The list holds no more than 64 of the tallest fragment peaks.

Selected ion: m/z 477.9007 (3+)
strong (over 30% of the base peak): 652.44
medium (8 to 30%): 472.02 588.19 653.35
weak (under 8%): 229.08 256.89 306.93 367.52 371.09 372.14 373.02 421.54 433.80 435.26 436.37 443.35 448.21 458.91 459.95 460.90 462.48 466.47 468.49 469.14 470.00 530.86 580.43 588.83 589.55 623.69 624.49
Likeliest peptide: GAGADESLHVANYK
Estimated confidence: near certain, 99%
Molecular formula: C61H94N18O22
Monoisotopic mass: 1430.6790 Da
Intensity explained: 58%
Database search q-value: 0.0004
Measured neutral mass: 1430.680 Da
Stretches of unproven order: G1-A2, G3-D5, S7-K14
Identified fragments:
- y8++, 466.47
- precursor-H2O+++, 472.02
- y9++, 530.86
- b7 or y10++, 588.19
- y12++, 652.44

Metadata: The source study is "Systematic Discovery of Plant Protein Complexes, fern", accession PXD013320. This sample is of Ceratopteris richardii origin. Conditions of this sample: run type: fraction series; material: frond extract; extract: native extract, size exclusion chromatography. The protease here was trypsin. MS used: Orbitrap Fusion. MS2 resolution: low (0.5 m/z tolerance).